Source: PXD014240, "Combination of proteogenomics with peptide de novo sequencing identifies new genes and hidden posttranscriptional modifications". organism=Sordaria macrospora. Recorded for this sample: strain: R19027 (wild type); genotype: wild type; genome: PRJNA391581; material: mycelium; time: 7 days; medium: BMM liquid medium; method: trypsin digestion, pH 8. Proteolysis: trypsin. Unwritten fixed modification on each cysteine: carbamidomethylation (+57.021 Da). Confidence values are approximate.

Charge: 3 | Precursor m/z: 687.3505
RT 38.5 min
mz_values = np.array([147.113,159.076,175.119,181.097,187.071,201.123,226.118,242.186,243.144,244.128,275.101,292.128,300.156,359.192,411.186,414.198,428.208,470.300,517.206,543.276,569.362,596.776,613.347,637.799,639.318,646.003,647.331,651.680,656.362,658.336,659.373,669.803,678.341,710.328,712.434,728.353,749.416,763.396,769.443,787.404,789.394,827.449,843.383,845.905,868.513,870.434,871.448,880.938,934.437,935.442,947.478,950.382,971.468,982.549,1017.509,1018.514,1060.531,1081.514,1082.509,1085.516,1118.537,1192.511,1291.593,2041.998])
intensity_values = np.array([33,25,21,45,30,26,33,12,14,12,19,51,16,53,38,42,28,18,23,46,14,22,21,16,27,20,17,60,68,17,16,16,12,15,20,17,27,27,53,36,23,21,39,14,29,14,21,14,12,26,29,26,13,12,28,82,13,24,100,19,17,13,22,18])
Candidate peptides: no confident match